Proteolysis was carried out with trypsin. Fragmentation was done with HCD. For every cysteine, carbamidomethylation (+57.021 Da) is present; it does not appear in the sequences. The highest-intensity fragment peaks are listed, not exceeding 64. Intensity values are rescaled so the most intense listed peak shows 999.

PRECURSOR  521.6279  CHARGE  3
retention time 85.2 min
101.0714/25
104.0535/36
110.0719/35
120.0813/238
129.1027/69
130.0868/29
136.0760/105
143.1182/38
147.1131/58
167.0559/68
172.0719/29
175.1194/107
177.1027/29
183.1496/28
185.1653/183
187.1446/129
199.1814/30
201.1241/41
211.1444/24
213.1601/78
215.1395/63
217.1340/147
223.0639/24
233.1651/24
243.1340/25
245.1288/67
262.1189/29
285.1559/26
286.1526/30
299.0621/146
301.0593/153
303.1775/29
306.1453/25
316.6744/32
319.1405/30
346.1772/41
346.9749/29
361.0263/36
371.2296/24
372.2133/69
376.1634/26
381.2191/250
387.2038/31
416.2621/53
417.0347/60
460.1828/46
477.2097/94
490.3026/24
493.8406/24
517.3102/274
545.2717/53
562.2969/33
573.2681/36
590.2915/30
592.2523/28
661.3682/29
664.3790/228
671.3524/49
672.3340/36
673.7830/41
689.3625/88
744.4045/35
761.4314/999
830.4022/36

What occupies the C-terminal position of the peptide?
Arginine (R)

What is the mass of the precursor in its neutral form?
With 1.00728 as the proton mass, (m/z − 1.00728) × 3 = 1561.862 Da.

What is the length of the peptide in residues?
Number of residues: 14.

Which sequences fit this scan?
* IVTGFNGIPFTIQR, probability 99%

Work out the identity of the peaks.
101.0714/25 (Imm-Q)
104.0535/36 (?)
110.0719/35 (?)
120.0813/238 (Imm-F)
129.1027/69 (?)
130.0868/29 (?)
136.0760/105 (?)
143.1182/38 (?)
147.1131/58 (?)
167.0559/68 (?)
172.0719/29 (int. NG)
175.1194/107 (y1)
177.1027/29 (?)
183.1496/28 (int. IP-CO)
185.1653/183 (a2)
187.1446/129 (int. TI-CO)
199.1814/30 (?)
201.1241/41 (int. VT)
211.1444/24 (int. IP)
213.1601/78 (b2)
215.1395/63 (int. TI)
217.1340/147 (int. PF-CO)
223.0639/24 (?)
233.1651/24 (?)
243.1340/25 (?)
245.1288/67 (int. PF)
262.1189/29 (int. FN)
285.1559/26 (int. NGI)
286.1526/30 (y2-NH3)
299.0621/146 (?)
301.0593/153 (?)
303.1775/29 (y2)
306.1453/25 (int. TGF)
316.6744/32 (?)
319.1405/30 (int. GFN)
346.1772/41 (int. PFT)
346.9749/29 (?)
361.0263/36 (?)
371.2296/24 (b4)
372.2133/69 (y6-H2O^2+)
376.1634/26 (int. GFNG)
381.2191/250 (y6^2+)
387.2038/31 (?)
416.2621/53 (y3)
417.0347/60 (?)
460.1828/46 (?)
477.2097/94 (?)
490.3026/24 (?)
493.8406/24 (?)
517.3102/274 (y4)
545.2717/53 (?)
562.2969/33 (?)
573.2681/36 (?)
590.2915/30 (?)
592.2523/28 (?)
661.3682/29 (a7)
664.3790/228 (y5)
671.3524/49 (b7-H2O)
672.3340/36 (b7-NH3)
673.7830/41 (?)
689.3625/88 (b7)
744.4045/35 (y6-NH3)
761.4314/999 (y6)
830.4022/36 (?)

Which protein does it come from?
Serine/threonine-protein phosphatase 4 regulatory subunit 2 (PPP4R2, Q9NY27), residues 90 to 103.

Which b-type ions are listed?
b2, b4 and b7.

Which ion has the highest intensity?
The peak at m/z 761.4314 is assigned to y6, which represents the last 6 residues (PFTIQR), charge 1+.